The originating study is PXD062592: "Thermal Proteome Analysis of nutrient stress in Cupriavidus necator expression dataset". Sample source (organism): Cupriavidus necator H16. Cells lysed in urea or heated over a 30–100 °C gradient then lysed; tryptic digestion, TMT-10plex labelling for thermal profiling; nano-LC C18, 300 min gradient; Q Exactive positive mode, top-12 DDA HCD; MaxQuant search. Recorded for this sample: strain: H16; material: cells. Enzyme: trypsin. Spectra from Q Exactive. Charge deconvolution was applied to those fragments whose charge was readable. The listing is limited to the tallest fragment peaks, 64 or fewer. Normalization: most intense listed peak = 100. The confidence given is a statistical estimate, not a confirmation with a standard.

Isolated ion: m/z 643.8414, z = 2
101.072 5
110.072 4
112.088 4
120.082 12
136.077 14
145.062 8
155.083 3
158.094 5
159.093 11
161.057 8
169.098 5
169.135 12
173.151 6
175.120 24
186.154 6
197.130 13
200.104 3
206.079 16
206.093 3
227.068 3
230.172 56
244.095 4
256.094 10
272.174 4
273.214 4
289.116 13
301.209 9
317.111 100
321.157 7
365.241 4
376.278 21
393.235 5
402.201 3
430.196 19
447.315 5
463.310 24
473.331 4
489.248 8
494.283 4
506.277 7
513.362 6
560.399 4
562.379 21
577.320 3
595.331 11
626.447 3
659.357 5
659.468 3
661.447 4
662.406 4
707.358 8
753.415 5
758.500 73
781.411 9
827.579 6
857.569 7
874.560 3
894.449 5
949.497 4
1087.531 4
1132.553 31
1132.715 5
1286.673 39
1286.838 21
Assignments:
y1: 175.120
y4: 506.277
y7: 894.449
b1: 393.235
b2: 494.283
b3: 595.331
b4: 781.411
b6: 949.497
y1-NH3: 158.094
y2-NH3: 321.157
y4-NH3: 489.248
b3-H2O: 577.320
a1: 365.241
a4: 753.415
p: 1286.673
immonium R-NH3: 112.088
immonium Y: 136.077
immonium W: 159.093
cleaved tag: 230.172
First choice: (+229.16)-YTTWPAYR (confident, 99%)
PTMs: a TMT 6/10/11-plex tag on the N-terminus
Monoisotopic mass: 1285.6658 Da
Backbone bonds with an ion: 6 of 7
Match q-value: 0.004
Neutral mass: 1285.668 Da
Termini: one end was not made by the enzyme
Residues the ladder does not order: P5-A6